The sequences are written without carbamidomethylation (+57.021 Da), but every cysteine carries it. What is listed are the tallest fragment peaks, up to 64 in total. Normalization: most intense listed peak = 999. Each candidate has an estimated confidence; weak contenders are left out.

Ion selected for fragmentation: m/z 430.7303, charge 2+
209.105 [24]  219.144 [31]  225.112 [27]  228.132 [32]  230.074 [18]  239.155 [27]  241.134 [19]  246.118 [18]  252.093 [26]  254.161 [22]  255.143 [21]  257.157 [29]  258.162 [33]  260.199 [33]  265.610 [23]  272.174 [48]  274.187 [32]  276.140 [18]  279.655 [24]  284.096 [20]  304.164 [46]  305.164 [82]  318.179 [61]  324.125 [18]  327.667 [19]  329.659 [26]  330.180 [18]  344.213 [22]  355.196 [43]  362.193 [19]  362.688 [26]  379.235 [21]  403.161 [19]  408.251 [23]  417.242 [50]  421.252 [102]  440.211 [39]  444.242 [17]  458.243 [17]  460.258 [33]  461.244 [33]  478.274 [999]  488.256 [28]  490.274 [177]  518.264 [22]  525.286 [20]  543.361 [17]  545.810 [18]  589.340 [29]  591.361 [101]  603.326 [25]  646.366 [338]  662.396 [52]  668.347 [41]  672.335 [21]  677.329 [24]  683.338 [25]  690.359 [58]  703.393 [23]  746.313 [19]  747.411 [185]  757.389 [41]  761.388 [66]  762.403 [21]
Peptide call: [Glu->pyro-Glu]-ESAIGFVR
Reliability: moderate
Annotation: 274.187: y2+; 421.252: y3+; 478.274: y4+; 591.361: y5+; 662.396: y6+; 440.211: b5+; 257.157: y2-NH3+; 461.244: y4-NH3+; 252.093: b3-H2O+; 304.164: internal GFV; 318.179: internal IGF

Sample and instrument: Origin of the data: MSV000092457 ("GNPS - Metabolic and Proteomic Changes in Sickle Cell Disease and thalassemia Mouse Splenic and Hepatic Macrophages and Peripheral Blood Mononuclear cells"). This sample is of Mus musculus origin. Sample conditions: material: spleen macrophages; health: beta-thalassemia; genotype: Hbbth3/+ (heterozygous beta1/beta2 globin deletion). Proteins were cut into peptides with trypsin. MS instrument: timsTOF Pro 2.